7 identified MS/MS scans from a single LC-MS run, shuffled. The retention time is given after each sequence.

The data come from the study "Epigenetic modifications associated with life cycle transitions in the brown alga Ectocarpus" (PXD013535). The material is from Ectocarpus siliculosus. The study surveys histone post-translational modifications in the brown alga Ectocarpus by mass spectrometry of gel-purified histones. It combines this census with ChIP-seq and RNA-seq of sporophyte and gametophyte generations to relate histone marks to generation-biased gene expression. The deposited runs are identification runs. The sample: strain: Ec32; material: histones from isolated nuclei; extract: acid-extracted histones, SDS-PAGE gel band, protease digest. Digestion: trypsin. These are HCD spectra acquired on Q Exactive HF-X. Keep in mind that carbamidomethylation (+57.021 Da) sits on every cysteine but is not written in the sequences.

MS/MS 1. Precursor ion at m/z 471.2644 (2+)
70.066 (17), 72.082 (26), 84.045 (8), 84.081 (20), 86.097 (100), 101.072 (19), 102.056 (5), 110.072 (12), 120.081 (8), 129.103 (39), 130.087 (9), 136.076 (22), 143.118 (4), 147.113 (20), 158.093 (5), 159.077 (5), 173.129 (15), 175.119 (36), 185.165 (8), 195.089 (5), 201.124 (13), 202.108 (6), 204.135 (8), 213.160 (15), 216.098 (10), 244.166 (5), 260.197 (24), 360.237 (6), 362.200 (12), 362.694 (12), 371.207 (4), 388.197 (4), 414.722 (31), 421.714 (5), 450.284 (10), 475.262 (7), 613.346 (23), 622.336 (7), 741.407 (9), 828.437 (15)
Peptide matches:
- ISQYFKR | firm
Peak annotations:
70.066 17 none
72.082 26 none
84.045 8 imm(Q-NH3)
84.081 20 imm(K-NH3)
86.097 100 imm(L/I)
101.072 19 imm(Q)
102.056 5 none
110.072 12 none
120.081 8 imm(F)
129.103 39 none
130.087 9 none
136.076 22 imm(Y)
143.118 4 none
147.113 20 none
158.093 5 y1-NH3
159.077 5 none
173.129 15 a2
175.119 36 y1
185.165 8 none
195.089 5 none
201.124 13 b2
202.108 6 none
204.135 8 none
213.160 15 none
216.098 10 int(SQ)
244.166 5 none
260.197 24 none
360.237 6 none
362.200 12 none
362.694 12 y5-NH3++
371.207 4 y5++
388.197 4 none
414.722 31 y6++
421.714 5 none
450.284 10 y3
475.262 7 none
613.346 23 y4
622.336 7 none
741.407 9 y5
828.437 15 y6
Recorded at 26.1 min

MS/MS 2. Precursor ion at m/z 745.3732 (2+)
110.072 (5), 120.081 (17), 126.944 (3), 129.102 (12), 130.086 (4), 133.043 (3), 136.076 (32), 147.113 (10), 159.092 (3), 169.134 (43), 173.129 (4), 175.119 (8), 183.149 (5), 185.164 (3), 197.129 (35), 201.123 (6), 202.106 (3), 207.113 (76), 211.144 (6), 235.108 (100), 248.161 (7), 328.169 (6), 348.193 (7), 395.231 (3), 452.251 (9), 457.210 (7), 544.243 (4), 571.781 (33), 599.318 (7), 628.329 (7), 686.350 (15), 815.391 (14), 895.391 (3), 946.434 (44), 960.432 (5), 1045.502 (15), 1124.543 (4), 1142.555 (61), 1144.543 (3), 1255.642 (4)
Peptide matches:
- AYLPVMESFGFTK | firm
Peak annotations:
110.072 5 none
120.081 17 imm(F)
126.944 3 none
129.102 12 y1-H2O
130.086 4 y1-NH3
133.043 3 none
136.076 32 imm(Y)
147.113 10 y1
159.092 3 none
169.134 43 int(PV-CO)
173.129 4 none
175.119 8 none
183.149 5 int(LP-CO)
185.164 3 none
197.129 35 int(PV)
201.123 6 none
202.106 3 none
207.113 76 a2
211.144 6 int(LP)
235.108 100 b2
248.161 7 y2
328.169 6 int(PVM)
348.193 7 b3
395.231 3 y3
452.251 9 y4
457.210 7 int(PVME)
544.243 4 int(PVMES)
571.781 33 y10++
599.318 7 y5
628.329 7 y11++
686.350 15 y6
815.391 14 y7
895.391 3 none
946.434 44 y8
960.432 5 none
1045.502 15 y9
1124.543 4 y10-H2O
1142.555 61 y10
1144.543 3 none
1255.642 4 y11
Recorded at 83.3 min

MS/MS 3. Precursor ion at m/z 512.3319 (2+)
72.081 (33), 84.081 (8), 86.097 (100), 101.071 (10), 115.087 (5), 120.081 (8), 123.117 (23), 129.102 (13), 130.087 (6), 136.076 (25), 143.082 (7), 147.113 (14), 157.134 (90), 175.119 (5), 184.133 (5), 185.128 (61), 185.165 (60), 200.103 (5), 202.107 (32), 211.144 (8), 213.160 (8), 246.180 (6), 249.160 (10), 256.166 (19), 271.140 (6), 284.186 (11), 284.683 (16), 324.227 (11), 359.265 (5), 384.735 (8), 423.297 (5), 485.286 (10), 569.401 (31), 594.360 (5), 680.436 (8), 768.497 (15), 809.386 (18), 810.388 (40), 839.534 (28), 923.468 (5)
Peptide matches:
- ALAAQPLLVK | firm
Peak annotations:
72.081 33 imm(V)
84.081 8 imm(K-NH3)
86.097 100 imm(L/I)
101.071 10 imm(Q)
115.087 5 int(AA-CO)
120.081 8 none
123.117 23 none
129.102 13 y1-H2O
130.087 6 y1-NH3
136.076 25 none
143.082 7 int(AA)
147.113 14 y1
157.134 90 a2
175.119 5 none
184.133 5 none
185.128 61 b2
185.165 60 int(LV-CO)
200.103 5 int(AQ)
202.107 32 none
211.144 8 int(PL)
213.160 8 int(LV)
246.180 6 y2
249.160 10 none
256.166 19 b3
271.140 6 int(AAQ)
284.186 11 none
284.683 16 none
324.227 11 int(PLL)
359.265 5 y3
384.735 8 none
423.297 5 int(PLLV)
485.286 10 none
569.401 31 y5
594.360 5 none
680.436 8 y6-NH3
768.497 15 y7
809.386 18 none
810.388 40 none
839.534 28 y8
923.468 5 none
Recorded at 51.8 min

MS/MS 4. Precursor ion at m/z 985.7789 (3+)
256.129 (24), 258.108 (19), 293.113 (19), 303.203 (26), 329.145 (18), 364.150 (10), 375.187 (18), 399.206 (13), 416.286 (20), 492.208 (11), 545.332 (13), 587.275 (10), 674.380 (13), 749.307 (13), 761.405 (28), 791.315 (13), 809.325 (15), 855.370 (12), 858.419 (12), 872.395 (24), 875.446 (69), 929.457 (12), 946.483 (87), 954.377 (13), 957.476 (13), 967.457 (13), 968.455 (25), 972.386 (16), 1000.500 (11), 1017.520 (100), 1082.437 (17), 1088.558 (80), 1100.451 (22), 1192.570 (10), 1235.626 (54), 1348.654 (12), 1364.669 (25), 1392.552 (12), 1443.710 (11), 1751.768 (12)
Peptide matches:
- SSVTGDDFYGAYEAQEFAAANSEELGVK | firm
Peak annotations:
256.129 24 b3-H2O
258.108 19 int(QE)
293.113 19 int(YE)
303.203 26 y3
329.145 18 int(EAQ)
364.150 10 int(AYE)
375.187 18 b4
399.206 13 none
416.286 20 y4
492.208 11 int(YEAQ)
545.332 13 y5
587.275 10 none
674.380 13 none
749.307 13 none
761.405 28 y7
791.315 13 b8-H2O
809.325 15 b8
855.370 12 none
858.419 12 y8-NH3
872.395 24 none
875.446 69 y8
929.457 12 y9-NH3
946.483 87 y9
954.377 13 b9-H2O
957.476 13 none
967.457 13 none
968.455 25 none
972.386 16 b9
1000.500 11 y10-NH3
1017.520 100 y10
1082.437 17 b11-H2O
1088.558 80 y11
1100.451 22 b11
1192.570 10 none
1235.626 54 y12
1348.654 12 none
1364.669 25 y13
1392.552 12 b13
1443.710 11 none
1751.768 12 none
Recorded at 83.7 min

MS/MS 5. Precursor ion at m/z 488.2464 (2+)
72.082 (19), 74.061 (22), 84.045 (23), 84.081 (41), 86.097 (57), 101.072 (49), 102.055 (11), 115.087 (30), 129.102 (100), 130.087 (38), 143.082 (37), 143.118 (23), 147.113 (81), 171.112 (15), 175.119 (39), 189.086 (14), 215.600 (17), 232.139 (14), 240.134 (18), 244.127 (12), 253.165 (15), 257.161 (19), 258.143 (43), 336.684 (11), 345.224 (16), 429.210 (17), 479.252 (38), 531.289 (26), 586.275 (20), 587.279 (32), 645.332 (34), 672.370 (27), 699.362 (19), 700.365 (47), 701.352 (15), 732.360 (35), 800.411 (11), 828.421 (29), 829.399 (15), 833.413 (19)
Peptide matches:
- AATSNGEIGR | firm
Peak annotations:
72.082 19 none
74.061 22 imm(T)
84.045 23 imm(E-H2O)
84.081 41 none
86.097 57 imm(L/I)
101.072 49 none
102.055 11 imm(E)
115.087 30 a2
129.102 100 none
130.087 38 none
143.082 37 b2
143.118 23 none
147.113 81 none
171.112 15 none
175.119 39 y1
189.086 14 none
215.600 17 none
232.139 14 y2
240.134 18 none
244.127 12 b3
253.165 15 none
257.161 19 none
258.143 43 none
336.684 11 none
345.224 16 y3
429.210 17 none
479.252 38 none
531.289 26 y5
586.275 20 none
587.279 32 none
645.332 34 y6
672.370 27 none
699.362 19 none
700.365 47 none
701.352 15 none
732.360 35 y7
800.411 11 none
828.421 29 none
829.399 15 none
833.413 19 y8
Recorded at 20.5 min

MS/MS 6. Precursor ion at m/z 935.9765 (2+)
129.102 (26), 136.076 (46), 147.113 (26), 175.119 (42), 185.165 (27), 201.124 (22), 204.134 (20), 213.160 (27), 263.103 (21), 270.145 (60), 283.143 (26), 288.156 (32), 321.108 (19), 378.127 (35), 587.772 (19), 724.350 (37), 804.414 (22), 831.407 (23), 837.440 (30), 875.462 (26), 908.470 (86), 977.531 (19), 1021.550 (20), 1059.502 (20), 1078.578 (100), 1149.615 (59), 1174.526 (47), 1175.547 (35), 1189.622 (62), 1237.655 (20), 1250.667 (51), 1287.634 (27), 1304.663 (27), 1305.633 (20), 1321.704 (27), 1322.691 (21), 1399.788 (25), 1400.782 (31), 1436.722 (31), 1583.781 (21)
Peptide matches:
- SSIFDATAGIALTDDFVK | firm
Peak annotations:
129.102 26 y1-H2O
136.076 46 none
147.113 26 y1
175.119 42 none
185.165 27 none
201.124 22 int(SI)
204.134 20 none
213.160 27 none
263.103 21 int(FD)
270.145 60 b3-H2O
283.143 26 none
288.156 32 b3
321.108 19 none
378.127 35 int(DDF)
587.772 19 none
724.350 37 y6
804.414 22 none
831.407 23 none
837.440 30 y7
875.462 26 none
908.470 86 y8
977.531 19 none
1021.550 20 y9
1059.502 20 none
1078.578 100 y10
1149.615 59 y11
1174.526 47 none
1175.547 35 none
1189.622 62 none
1237.655 20 none
1250.667 51 y12
1287.634 27 none
1304.663 27 y13-NH3
1305.633 20 none
1321.704 27 y13
1322.691 21 none
1399.788 25 none
1400.782 31 none
1436.722 31 y14
1583.781 21 y15
Recorded at 95.4 min

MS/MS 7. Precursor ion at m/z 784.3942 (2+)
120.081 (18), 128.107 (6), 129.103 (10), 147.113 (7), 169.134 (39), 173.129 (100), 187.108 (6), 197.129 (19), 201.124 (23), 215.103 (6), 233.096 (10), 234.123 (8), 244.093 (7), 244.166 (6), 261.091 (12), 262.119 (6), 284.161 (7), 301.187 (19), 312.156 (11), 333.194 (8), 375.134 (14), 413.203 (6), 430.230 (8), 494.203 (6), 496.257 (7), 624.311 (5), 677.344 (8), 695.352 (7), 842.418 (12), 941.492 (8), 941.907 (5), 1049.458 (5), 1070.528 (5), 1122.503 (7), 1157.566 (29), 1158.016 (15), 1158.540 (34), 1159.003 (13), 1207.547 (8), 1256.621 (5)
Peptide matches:
- VDPVSEVFAQYWK | firm
Peak annotations:
120.081 18 imm(F)
128.107 6 none
129.103 10 y1-H2O
147.113 7 y1
169.134 39 none
173.129 100 none
187.108 6 a2
197.129 19 none
201.124 23 none
215.103 6 b2
233.096 10 none
234.123 8 none
244.093 7 none
244.166 6 none
261.091 12 none
262.119 6 none
284.161 7 a3
301.187 19 none
312.156 11 b3
333.194 8 y2
375.134 14 none
413.203 6 y6-NH3++
430.230 8 none
494.203 6 none
496.257 7 y3
624.311 5 y4
677.344 8 y11++
695.352 7 y5
842.418 12 y6
941.492 8 y7
941.907 5 none
1049.458 5 none
1070.528 5 y8
1122.503 7 none
1157.566 29 y9
1158.016 15 none
1158.540 34 none
1159.003 13 none
1207.547 8 none
1256.621 5 y10
Recorded at 92.4 min